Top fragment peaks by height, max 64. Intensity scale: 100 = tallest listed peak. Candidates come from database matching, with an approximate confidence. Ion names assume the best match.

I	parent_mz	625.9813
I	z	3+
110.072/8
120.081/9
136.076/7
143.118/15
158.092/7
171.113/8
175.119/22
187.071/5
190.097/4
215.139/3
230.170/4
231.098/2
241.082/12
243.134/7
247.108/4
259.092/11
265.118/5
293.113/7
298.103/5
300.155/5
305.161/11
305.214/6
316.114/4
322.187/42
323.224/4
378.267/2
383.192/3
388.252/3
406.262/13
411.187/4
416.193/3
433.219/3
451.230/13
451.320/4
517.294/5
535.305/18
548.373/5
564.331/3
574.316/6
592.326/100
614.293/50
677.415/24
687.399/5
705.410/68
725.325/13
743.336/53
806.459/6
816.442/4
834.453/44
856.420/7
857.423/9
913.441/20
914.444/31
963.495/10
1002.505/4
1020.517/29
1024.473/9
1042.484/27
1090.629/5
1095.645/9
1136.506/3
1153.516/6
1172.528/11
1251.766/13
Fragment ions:
- 175.119: y1 +R
- 322.187: y2 +F
- 451.230: y3 +E
- 614.293: y4 +Y
- 743.336: y5 +E
- 856.420: y6 +L
- 913.441: y7 +G
- 1042.484: y8 +E
- 406.262: b1 +[+304.2071]-T
- 535.305: b2 +E
- 592.326: b3 +G
- 705.410: b4 +L
- 834.453: b5 +E
- 963.495: b6 +E
- 1020.517: b7 +G
- 158.092: y1-NH3
- 305.161: y2-NH3
- 433.219: y3-H2O
- 725.325: y5-H2O
- 1024.473: y8-H2O
- 1153.516: y9-H2O
- 517.294: b2-H2O
- 574.316: b3-H2O
- 687.399: b4-H2O
- 816.442: b5-H2O
- 1002.505: b7-H2O
- 378.267: a1
- 564.331: a3
- 677.415: a4
- 806.459: a5
- 143.118: internal-GL-CO
- 171.113: internal-GL
- 187.071: internal-EG
- 215.139: internal-LE-CO
- 231.098: internal-EE-CO
- 241.082: internal-EE-H2O
- 243.134: internal-LE
- 259.092: internal-EE
- 265.118: internal-EY-CO
- 293.113: internal-EY
- 298.103: internal-EEG-H2O
- 300.155: internal-EGL
- 316.114: internal-EEG
- 120.081: F immonium
- 136.076: Y immonium
- 305.214: tag ion
Likeliest peptide: [+304.2071]-TEGLEEGLEYEFR, 0.99
Calculated monoisotopic mass: 1874.9223 Da
Precursor error: -0.1 ppm
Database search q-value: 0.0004
From protein: Titin (TTN, A0A9F5I8Y1)
Residues: 23859-23871
Neutral mass: 1874.922 Da
Order taken from the database: none

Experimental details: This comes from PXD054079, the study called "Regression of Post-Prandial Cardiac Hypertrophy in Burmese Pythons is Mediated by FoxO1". Sample: Python bivittatus. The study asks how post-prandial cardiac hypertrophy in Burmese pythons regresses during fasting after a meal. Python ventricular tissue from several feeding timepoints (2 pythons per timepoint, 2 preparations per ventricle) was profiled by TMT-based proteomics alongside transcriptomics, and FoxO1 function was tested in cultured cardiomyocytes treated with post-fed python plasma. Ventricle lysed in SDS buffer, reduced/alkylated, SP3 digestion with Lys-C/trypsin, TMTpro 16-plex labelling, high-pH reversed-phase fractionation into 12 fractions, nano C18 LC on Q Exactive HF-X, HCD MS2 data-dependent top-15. Sample conditions: material: heart ventricle tissue; mixed: pooled feeding timepoints (TMT multiplex). Digestion enzyme: trypsin. Acquisition instrument: Q Exactive HF-X. Multiply charged fragments may be listed at their singly charged m/z, since the data were charge-deconvoluted.